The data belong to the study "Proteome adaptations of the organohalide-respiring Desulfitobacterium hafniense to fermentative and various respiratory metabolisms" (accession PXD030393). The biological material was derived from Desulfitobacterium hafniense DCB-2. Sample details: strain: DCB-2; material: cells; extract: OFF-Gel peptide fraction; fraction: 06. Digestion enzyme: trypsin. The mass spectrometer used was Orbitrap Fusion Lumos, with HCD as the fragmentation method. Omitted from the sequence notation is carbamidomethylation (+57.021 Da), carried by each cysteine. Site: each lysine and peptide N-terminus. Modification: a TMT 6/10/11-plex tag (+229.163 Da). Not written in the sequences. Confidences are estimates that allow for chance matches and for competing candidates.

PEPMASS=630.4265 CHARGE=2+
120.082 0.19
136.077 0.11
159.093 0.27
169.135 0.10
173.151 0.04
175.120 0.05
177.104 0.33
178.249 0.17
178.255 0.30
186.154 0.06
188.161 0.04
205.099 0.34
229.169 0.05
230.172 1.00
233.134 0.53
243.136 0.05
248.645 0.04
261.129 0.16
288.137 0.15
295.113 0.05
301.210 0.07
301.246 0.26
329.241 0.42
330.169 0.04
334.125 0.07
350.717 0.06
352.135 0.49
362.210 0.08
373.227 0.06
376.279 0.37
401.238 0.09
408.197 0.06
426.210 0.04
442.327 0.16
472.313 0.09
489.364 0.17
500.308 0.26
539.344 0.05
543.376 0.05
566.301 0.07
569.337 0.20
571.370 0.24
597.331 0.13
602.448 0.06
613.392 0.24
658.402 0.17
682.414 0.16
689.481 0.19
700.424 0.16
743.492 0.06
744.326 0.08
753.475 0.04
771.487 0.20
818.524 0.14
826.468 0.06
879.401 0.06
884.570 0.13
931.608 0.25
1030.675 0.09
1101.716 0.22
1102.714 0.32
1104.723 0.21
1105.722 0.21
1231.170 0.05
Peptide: VLESLLK - 0.99
Modified residues: only the fixed ones
Elemental formula: C53[13C]8H108N10[15N]2O15
Bonds covered: 6 of 6
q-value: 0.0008
Protein match: DNA polymerase III subunit alpha (Dhaf_2410, B8FTK4)
Protein positions: 871-877
Taxon: Desulfitobacterium hafniense
Precursor neutral mass: 1258.838 Da
Stretches of unproven order: none
Peak assignments: 376.28 is y1, 489.36 is y2, 602.45 is y3, 689.48 is y4, 818.52 is y5, 931.61 is y6, 329.24 is b1, 442.33 is b2, 571.37 is b3, 658.40 is b4, 771.49 is b5, 884.57 is b6, 753.48 is b5-H2O, 301.25 is a1, 543.38 is a3, 743.49 is a5, 330.17 is int. LES, 230.17 is whole tag